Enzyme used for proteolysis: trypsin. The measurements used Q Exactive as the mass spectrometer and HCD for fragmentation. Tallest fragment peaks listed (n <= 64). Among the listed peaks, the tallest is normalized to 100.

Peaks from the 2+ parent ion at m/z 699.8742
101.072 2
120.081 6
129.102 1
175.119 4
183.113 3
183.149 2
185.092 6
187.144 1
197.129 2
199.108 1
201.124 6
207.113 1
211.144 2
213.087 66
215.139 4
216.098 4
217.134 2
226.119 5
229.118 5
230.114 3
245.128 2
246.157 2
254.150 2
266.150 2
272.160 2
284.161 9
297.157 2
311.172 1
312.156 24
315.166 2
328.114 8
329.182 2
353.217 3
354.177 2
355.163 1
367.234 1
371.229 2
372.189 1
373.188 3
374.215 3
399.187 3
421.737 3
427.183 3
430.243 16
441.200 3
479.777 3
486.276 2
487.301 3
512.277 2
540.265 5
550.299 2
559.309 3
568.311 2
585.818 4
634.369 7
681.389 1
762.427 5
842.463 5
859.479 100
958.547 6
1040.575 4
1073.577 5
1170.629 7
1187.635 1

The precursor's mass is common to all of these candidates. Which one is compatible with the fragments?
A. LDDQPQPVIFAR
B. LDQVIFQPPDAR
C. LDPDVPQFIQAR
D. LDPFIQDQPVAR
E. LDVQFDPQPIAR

Pick C, LDPDVPQFIQAR.

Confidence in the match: 0.99
Fragment ions: [(101.072, "Q immonium"), (120.081, "F immonium"), (175.119, "y1"), (185.092, "internal-DP-CO"), (197.129, "internal-VP"), (201.124, "a2"), (213.087, "internal-DP"), (226.119, "internal-PQ"), (229.118, "b2"), (246.157, "y2"), (312.156, "internal-PDV"), (328.114, "internal-DPD"), (373.188, "internal-PQF"), (374.215, "y3"), (427.183, "internal-DPDV"), (430.243, "y7++"), (441.200, "b4"), (479.777, "y8++"), (487.301, "y4"), (540.265, "b5"), (585.818, "y10++"), (634.369, "y5"), (762.427, "y6"), (859.479, "y7"), (958.547, "y8"), (1073.577, "y9"), (1170.629, "y10")]